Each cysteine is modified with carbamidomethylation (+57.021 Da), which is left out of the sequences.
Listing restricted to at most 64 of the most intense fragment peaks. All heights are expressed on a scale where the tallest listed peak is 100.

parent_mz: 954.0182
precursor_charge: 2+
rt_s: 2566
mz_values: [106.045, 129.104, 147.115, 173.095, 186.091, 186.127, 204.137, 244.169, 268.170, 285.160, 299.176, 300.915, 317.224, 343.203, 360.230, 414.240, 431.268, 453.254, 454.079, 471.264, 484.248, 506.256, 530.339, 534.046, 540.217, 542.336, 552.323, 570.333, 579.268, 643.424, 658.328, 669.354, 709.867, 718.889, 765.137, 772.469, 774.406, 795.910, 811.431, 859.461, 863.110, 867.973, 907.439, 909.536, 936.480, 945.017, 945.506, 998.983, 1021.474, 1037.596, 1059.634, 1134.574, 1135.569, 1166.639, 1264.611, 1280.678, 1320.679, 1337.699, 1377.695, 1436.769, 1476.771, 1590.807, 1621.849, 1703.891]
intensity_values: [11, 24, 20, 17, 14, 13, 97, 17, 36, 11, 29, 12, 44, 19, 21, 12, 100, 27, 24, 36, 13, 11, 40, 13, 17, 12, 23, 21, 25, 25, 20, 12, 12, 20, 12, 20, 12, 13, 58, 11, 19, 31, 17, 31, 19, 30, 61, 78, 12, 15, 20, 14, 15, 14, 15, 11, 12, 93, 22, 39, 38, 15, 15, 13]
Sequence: ATIGQVGNEQHELVNIGK
Assignment confidence: confident
Theoretical neutral mass: 1905.9908 Da
Precursor mass error: +16.3 ppm
Backbone bonds with an ion: 16 of 17
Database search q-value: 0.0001
Source protein: Large ribosomal subunit protein uL2 (rplB, A0A1D2JV97)
Taxon: Brochothrix thermosphacta
Measured neutral mass: 1906.022 Da
Peaks accounted for:
y4: 431.268
y2: 204.137
y12: 1337.699
prec-NH3^2: 945.506
y15^2: 811.431
y3: 317.224
y5: 530.339
y13: 1436.769
b14: 1476.771
b5: 471.264
b3-H2O: 268.170
y16^2: 867.973
y8: 909.536
prec-H2O^2: 945.017
int. IGQ: 299.176
b5-H2O: 453.254
y6: 643.424
y1-H2O: 129.104
b6-H2O: 552.323
b13: 1377.695
b6: 570.333
y13^2: 718.889
y1: 147.115
y7: 772.469
b4: 343.203
b2: 173.095
y15: 1621.849
b12: 1264.611
y9: 1037.596
b11: 1135.569
b15: 1590.807
y10: 1166.639
int. GQ: 186.091
y2-H2O: 186.127
b15^2: 795.910
b16: 1703.891
y12-NH3: 1320.679
y12^2: 669.354
a6: 542.336
y14-NH3^2: 774.406
y4-NH3: 414.240
y11: 1280.678
int. GQV: 285.160
y16-NH3^2: 859.461

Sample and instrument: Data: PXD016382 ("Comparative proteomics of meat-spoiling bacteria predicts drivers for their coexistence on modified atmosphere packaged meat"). Sample conditions: material: bacterial cells; medium: meat simulation medium; time: exponential growth phase. Enzyme: trypsin. Instrument: Q Exactive HF-X (fragmentation by HCD).